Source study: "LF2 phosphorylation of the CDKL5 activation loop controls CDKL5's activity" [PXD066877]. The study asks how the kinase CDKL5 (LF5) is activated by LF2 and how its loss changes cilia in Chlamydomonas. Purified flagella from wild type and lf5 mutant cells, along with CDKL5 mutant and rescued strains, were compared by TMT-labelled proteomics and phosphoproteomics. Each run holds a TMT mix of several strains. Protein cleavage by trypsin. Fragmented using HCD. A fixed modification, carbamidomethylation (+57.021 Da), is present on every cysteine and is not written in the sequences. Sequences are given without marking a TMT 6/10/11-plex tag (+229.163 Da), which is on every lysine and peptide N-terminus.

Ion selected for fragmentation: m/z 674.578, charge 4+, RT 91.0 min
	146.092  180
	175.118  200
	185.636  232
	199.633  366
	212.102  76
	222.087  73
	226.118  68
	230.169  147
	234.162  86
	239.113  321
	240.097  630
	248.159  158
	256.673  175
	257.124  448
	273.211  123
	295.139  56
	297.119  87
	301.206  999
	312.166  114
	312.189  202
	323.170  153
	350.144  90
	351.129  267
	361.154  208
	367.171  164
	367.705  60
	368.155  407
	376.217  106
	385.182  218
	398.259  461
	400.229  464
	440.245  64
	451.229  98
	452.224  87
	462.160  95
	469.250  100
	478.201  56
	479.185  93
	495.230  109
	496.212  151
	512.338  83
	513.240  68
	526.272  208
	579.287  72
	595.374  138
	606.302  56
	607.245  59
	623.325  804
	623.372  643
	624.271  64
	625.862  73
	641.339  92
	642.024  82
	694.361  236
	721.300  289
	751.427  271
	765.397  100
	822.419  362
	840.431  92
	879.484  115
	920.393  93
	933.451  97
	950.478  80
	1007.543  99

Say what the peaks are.
175.118	y1
400.229	y3
721.300	y6
361.154	y6^2
920.393	y9
301.206	b1
398.259	b2
623.372	b4
751.427	b5
879.484	b6
1007.543	b7
469.250	y4-H3PO4
526.272	y5-H3PO4
623.325	y6-H3PO4
312.166	y6-H3PO4^2
694.361	y7-H3PO4
765.397	y8-H3PO4
822.419	y9-H3PO4
950.478	y10-H3PO4
273.211	a1
595.374	a4
226.118	int. PQ
257.124	int. QQ
323.170	int. PPQ
385.182	int. QQQ
451.229	int. PPQQ
513.240	int. QQQQ
579.287	int. PPQQQ
230.169	whole tag

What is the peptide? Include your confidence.
#1 APPQQQQQQQQQQGAAPGS[+79.9663]PQR (99%)

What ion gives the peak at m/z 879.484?
The signal at m/z 879.484 is annotated b6: the first 6 residues (APPQQQ), charge 1+.